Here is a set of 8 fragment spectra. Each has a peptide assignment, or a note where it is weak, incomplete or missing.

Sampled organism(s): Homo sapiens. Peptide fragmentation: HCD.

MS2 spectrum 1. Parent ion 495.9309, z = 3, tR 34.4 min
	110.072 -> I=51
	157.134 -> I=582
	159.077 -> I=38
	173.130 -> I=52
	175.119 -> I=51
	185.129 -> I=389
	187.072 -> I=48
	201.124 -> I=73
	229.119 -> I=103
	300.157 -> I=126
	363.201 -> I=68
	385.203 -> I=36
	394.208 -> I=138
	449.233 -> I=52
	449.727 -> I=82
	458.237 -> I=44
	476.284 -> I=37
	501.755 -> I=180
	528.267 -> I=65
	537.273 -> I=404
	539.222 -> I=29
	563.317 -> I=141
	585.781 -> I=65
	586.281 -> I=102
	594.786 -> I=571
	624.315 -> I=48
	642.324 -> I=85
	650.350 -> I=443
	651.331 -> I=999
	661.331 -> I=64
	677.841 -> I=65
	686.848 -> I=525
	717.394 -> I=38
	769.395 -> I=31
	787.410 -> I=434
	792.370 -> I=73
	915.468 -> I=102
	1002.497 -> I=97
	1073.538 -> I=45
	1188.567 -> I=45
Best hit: LALDASQHSSLSTR [99%]
Chemical formula: C61H104N20O23
Theoretical neutral mass: 1484.7583 Da
Mass error: +8.4 ppm
Ion assignments: 651.331 y12++; 157.134 a2; 594.786 y11++; 686.848 y13++; 650.350 y6; 787.410 y7; 537.273 y10++; 185.129 b2; 501.755 y9++; 563.317 y5; 394.208 y7++; 300.157 int. ALD; 229.119 int. LD; 915.468 y8; 1002.497 y9; 642.324 y12-H2O++; 449.727 y8-NH3++; 201.124 int. SL; 363.201 y3; 585.781 y11-H2O++; 528.267 y10-H2O++; 677.841 y13-H2O++; 173.130 int. SL-CO; 449.233 y8-H2O++; 175.119 y1; 110.072 H immonium; 187.072 int. DA; 1073.538 y10; 1188.567 y11; 458.237 y8++; 159.077 int. AS; 476.284 y4; 385.203 y7-H2O++; 769.395 y7-H2O

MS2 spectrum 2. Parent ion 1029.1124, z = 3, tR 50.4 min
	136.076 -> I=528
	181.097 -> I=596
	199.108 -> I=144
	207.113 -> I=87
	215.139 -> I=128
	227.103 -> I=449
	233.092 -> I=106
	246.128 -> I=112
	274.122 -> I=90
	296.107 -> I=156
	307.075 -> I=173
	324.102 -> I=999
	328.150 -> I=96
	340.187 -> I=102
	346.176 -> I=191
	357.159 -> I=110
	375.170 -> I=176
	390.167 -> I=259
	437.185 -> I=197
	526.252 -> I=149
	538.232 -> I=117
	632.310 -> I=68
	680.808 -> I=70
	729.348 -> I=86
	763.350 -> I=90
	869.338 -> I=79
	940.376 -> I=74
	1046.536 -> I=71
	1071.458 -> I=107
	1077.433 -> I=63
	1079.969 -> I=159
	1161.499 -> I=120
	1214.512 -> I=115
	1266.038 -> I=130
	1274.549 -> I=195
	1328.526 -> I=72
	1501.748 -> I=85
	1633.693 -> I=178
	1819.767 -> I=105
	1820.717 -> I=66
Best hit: YC[Carbamidomethyl]LTPEYPELGEPAHNHHAHN[Deamidated]YYNSA [50%]; or YC[Carbamidomethyl]LTPEYPELGEPAHNHHAHNYYN[Deamidated]SA [40%]
The peaks do not settle the modification site.
Ion assignments under the best match: 324.102 b2; 181.097 int. TP-H2O; 136.076 Y immonium; 227.103 int. PE; 390.167 int. PEY; 437.185 b3; 1274.549 y22++; 1633.693 y14; 375.170 int. C[Carbamidomethyl]LT; 1079.969 y19++; 296.107 a2; 526.252 int. PELGE; 199.108 int. TP; 1266.038 y22-NH3++; 215.139 int. LT; 1161.499 y20++; 538.232 b4; 1214.512 y10; 246.128 int. C[Carbamidomethyl]L-CO; 357.159 int. C[Carbamidomethyl]LT-H2O; 1071.458 y19-NH3++; 1819.767 y16; 340.187 int. PEL; 328.150 int. TPE; 274.122 int. C[Carbamidomethyl]L; 729.348 int. PEYPEL; 869.338 y7; 940.376 y8; 1328.526 y11; 1077.433 y9

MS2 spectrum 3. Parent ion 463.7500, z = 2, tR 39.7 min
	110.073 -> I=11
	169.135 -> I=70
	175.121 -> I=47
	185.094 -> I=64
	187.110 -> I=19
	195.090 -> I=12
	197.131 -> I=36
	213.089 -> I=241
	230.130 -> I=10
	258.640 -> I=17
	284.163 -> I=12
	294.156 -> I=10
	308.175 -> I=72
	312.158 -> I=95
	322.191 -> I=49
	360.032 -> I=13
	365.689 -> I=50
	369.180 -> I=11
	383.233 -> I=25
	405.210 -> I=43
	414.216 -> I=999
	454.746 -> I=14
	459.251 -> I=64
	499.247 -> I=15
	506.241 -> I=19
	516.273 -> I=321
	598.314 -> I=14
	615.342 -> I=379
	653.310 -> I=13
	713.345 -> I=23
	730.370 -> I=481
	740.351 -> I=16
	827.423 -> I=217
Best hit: VPDVGHFR [99%]
Chemical formula: C42H63N13O11
Theoretical neutral mass: 925.4770 Da
Mass error: +9.1 ppm
Ion assignments: 414.216 y7++; 730.370 y6; 615.342 y5; 516.273 y4; 213.089 int. PD; 827.423 y7; 312.158 b3; 308.175 y5++; 169.135 a2; 459.251 y3; 185.094 int. PD-CO; 365.689 y6++; 322.191 y2; 175.121 y1; 405.210 y7-H2O++; 197.131 b2; 713.345 y6-NH3; 506.241 int. PDVGH; 258.640 y4++; 499.247 y4-NH3; 454.746 precursor-H2O++; 598.314 y5-NH3; 653.310 int. PDVGHF; 195.090 int. GH; 284.163 a3; 110.073 H immonium; 369.180 int. PDVG; 294.156 b6-H2O++

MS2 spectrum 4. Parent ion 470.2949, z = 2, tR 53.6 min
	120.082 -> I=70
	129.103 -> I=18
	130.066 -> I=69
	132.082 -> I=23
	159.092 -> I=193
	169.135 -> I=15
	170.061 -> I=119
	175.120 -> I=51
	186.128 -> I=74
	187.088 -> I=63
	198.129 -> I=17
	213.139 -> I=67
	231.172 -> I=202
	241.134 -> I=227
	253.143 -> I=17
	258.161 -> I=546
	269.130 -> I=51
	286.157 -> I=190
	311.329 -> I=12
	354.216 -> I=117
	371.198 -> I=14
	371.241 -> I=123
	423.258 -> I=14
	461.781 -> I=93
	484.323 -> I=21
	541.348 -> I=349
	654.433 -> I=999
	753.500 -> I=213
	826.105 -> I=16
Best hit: WVLGLPVR [99%]
Chemical formula: C46H74N12O9
Theoretical neutral mass: 938.5702 Da
Mass error: +5.4 ppm
Ion assignments: 654.433 y6; 258.161 a2; 541.348 y5; 753.500 y7; 159.092 W immonium; 286.157 b2; 371.241 y3; 354.216 y3-NH3; 461.781 precursor-NH3++; 175.120 y1; 484.323 y4

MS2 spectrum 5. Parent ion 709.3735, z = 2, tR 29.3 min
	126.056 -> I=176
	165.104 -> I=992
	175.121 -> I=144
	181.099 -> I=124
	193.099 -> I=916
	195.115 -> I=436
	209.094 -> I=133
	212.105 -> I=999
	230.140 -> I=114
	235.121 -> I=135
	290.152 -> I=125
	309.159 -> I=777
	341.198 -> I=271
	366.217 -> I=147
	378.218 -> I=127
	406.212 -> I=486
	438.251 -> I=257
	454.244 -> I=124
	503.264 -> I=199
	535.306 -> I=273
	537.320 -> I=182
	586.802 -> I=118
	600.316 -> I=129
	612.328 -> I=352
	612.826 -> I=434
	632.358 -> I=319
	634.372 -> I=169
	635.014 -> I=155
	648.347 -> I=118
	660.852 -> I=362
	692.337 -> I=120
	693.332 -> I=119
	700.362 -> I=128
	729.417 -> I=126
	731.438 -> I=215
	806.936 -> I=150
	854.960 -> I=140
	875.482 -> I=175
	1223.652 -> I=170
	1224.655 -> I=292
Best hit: PPPHNSGPPPPPAR [99%]
Chemical formula: C64H96N20O17
Theoretical neutral mass: 1416.7262 Da
Mass error: +4.4 ppm
Ion assignments: 195.115 b2; 612.826 y12++ 13C; 660.852 y13++; 612.328 y12++; 438.251 y9++; 537.320 y5; 875.482 y9; 1223.652 y12; 634.372 y6; 366.217 y7++; 175.121 y1; 586.802 b12++

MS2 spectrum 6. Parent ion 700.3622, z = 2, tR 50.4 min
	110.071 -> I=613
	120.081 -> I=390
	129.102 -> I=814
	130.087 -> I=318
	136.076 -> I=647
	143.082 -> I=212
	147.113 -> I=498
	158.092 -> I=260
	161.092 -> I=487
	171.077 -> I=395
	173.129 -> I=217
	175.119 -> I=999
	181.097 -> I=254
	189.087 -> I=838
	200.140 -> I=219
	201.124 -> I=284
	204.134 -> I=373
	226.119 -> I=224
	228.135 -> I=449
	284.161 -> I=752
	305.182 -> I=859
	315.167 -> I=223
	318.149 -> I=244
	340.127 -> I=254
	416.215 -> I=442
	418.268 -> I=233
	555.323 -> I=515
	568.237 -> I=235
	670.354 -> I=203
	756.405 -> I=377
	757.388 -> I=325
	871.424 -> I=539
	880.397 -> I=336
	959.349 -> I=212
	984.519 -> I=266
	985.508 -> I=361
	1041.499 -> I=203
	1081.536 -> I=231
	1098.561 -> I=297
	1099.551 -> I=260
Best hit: TSLNLDSNHITGK [99%]
Chemical formula: C58H98N18O22
Theoretical neutral mass: 1398.7103 Da
Mass error: -0.3 ppm
Ion assignments: 305.182 y3; 189.087 b2; 129.102 y1-H2O; 284.161 b3-H2O; 110.071 H immonium; 871.424 y8; 555.323 y5; 147.113 y1; 161.092 a2; 228.135 int. LN; 416.215 b4; 171.077 b2-H2O; 756.405 y7; 204.134 y2; 130.087 y1-NH3; 1098.561 y10; 201.124 int. SL; 984.519 y9; 418.268 y4; 1081.536 y10-NH3; 315.167 int. SLN; 200.140 int. LN-CO; 173.129 int. SL-CO

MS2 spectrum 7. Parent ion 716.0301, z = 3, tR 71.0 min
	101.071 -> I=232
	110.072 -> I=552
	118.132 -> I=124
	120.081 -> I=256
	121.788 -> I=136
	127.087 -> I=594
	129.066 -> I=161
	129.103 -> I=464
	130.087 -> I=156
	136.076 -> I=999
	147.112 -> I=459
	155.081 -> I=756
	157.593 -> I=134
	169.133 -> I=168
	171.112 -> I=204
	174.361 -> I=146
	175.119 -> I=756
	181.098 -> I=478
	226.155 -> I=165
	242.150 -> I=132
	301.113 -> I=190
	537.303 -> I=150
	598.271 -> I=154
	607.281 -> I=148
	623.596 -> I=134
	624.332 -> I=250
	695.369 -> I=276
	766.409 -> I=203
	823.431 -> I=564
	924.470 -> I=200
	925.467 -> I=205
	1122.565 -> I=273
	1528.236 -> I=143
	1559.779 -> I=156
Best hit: GPVTN[Deamidated]GQLQQPTTGAASGGYIK [65%]; or GPVTNGQLQ[Deamidated]QPTTGAASGGYIK [10%]; or GPVTNGQ[Deamidated]LQQPTTGAASGGYIK [5%]; or GPVTNGQLQQ[Deamidated]PTTGAASGGYIK [5%]
The peaks do not settle the modification site.
Ion assignments under the best match: 136.076 Y immonium; 155.081 b2; 127.087 a2; 823.431 y9; 129.103 y1-H2O; 147.112 y1; 695.369 y7; 1122.565 y12; 624.332 y6; 101.071 Q immonium; 925.467 y10 13C; 766.409 y8; 924.470 y10; 301.113 int. N[Deamidated]GQ; 226.155 a3; 129.066 int. GA; 130.087 y1-NH3; 537.303 y5; 242.150 int. QL

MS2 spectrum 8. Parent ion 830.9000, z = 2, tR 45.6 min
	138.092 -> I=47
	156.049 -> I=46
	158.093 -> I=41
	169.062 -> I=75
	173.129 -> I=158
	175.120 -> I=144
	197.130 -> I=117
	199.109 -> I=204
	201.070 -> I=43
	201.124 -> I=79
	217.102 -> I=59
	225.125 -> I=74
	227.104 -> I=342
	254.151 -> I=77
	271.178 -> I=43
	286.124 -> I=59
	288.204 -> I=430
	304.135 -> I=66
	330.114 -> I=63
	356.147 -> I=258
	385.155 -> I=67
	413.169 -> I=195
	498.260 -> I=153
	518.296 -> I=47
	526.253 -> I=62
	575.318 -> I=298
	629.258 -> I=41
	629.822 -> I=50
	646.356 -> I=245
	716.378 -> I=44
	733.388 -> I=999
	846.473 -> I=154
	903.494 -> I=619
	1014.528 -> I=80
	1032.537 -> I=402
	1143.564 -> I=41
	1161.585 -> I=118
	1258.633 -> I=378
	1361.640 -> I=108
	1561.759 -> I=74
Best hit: [Acetyl]-SIC[Carbamidomethyl]PEEGISAGTELR [99%]
Chemical formula: C68H113N19O27S
Theoretical neutral mass: 1659.7774 Da
Mass error: +4.8 ppm
Ion assignments: 733.388 y7; 903.494 y9; 288.204 y2; 1032.537 y10; 1258.633 y12; 227.104 int. PE; 575.318 y5; 356.147 int. PEE; 646.356 y6; 199.109 int. PE-CO; 413.169 int. PEEG; 173.129 int. IS-CO; 846.473 y8; 175.120 y1; 1161.585 y11; 1014.528 y10-H2O; 201.124 int. IS; 225.125 b2-H2O; 385.155 b3-H2O; 526.253 int. PEEGI; 629.822 y12++; 518.296 y4; 271.178 y2-NH3; 158.093 y1-NH3; 1143.564 y11-H2O; 629.258 b5